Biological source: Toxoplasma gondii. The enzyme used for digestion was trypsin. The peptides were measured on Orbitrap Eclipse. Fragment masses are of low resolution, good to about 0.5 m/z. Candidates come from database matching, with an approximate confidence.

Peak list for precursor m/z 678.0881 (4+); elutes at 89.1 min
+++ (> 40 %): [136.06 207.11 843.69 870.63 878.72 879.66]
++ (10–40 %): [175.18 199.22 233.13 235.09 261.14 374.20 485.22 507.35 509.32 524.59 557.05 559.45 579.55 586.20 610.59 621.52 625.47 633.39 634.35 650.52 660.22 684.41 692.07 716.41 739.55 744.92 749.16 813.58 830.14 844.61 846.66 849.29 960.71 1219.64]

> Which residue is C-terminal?
R = arginine.

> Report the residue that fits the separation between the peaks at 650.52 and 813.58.
The gap is 163.06, which matches tyrosine (Y), residue mass 163.06.

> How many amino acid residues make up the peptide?
Peptide length = 23 residues.

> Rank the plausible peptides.
AYIGTALTYPYLYTASM(+15.99)YEAFKR
ID confidence: confident

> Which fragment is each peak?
{"878.72": "y14^2", "136.06": "imm. Y", "207.11": "a2", "692.07": "y11^2", "586.20": "y14^3", "261.14": "y4^2", "610.59": "y10^2", "830.14": "y13^2", "650.52": "y5", "235.09": "b2", "813.58": "y6", "739.55": "y12-18^2", "1219.64": "y10", "524.59": "y8^2", "175.18": "y1"}